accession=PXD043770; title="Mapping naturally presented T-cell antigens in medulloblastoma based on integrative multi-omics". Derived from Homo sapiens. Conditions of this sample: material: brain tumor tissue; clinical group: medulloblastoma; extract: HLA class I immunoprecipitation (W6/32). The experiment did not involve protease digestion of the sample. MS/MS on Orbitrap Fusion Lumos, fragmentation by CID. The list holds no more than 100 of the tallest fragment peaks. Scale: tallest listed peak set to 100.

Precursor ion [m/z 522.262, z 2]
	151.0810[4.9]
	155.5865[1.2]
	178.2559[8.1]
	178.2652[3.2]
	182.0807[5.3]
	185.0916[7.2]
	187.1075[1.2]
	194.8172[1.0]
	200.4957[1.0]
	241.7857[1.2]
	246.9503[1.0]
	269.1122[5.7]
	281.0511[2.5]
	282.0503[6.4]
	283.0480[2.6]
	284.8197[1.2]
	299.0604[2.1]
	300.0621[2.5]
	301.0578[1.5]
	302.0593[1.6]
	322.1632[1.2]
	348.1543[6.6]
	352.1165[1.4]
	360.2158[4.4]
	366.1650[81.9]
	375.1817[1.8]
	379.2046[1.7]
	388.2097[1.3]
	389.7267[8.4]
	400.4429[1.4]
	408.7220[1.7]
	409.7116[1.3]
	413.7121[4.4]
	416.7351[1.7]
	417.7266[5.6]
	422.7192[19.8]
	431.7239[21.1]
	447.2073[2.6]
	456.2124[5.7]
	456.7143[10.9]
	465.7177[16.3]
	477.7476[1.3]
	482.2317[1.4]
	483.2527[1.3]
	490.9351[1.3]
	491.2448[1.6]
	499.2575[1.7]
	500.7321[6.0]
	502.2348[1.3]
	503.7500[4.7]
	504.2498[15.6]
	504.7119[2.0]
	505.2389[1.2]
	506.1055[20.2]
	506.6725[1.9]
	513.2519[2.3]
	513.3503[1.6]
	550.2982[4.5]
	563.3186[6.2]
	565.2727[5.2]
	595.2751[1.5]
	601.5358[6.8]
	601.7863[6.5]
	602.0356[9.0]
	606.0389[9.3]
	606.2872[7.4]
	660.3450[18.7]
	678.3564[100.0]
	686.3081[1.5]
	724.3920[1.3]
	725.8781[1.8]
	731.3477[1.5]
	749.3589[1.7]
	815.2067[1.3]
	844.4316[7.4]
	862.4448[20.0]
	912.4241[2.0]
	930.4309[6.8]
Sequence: IPTHTQPSY [99%]
Chemical formula: C47H70N12O15
Calculated mass: 1042.5084 Da
Cleavages seen: 6 of 8
Order not fixed by the main ion series: P2-H4
Peak assignments:
mz,ion
182.0807,y1
185.0916,internal-PS
269.1122,y2
348.1543,y3-H2O
366.1650,y3
379.2046,b7-H2O²⁺
388.2097,b7²⁺
422.7192,b8-H2O²⁺
431.7239,b8²⁺
456.7143,y8-H2O²⁺
465.7177,y8²⁺
513.2519,parent-H2O²⁺
550.2982,b5
565.2727,internal-PTHTQ
595.2751,y5
660.3450,b6-H2O
678.3564,b6
844.4316,b8-H2O
862.4448,b8
912.4241,y8-H2O
930.4309,y8